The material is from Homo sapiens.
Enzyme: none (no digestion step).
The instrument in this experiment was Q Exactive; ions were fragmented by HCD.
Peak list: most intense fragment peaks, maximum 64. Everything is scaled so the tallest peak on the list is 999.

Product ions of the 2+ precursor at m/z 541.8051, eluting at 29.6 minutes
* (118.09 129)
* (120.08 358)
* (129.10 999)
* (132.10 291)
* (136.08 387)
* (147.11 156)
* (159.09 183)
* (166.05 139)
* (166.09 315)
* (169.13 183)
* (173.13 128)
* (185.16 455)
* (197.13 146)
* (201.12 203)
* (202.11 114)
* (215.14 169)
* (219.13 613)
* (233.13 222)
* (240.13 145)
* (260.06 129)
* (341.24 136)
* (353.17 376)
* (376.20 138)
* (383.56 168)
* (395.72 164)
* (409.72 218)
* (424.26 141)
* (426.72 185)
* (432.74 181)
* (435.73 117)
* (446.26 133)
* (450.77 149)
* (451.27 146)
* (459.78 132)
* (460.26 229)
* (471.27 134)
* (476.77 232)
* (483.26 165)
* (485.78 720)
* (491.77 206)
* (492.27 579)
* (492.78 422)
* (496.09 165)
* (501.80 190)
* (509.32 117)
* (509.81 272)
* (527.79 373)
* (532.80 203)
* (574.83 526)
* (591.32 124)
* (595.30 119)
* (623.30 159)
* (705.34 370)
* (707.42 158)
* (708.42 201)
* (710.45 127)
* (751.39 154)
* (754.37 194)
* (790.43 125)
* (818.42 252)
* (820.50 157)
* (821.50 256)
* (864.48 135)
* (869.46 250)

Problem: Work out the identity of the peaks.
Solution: [(118.09, "y1"), (201.12, "y2-H2O"), (219.13, "y2"), (376.20, "b6 2+"), (432.74, "b7 2+"), (483.26, "b8 2+"), (532.80, "precursor-H2O 2+"), (623.30, "b5"), (710.45, "y6"), (751.39, "b6"), (820.50, "y7-H2O"), (864.48, "b7")]

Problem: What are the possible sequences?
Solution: M(ox)PQHIKITV
ID confidence: 0.99

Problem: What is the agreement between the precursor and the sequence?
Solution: Against the calculated m/z of 541.8050, the error is +0.2 ppm.

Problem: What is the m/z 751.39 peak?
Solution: Ion b6 is the peak at m/z 751.39: the first 6 residues (MPQHIK), charge 1+.

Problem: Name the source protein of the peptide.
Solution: E3 ubiquitin-protein ligase Itchy homolog (ITCH, Q96J02), residues 544 to 552.

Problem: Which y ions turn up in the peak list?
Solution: y1, y2 and y6.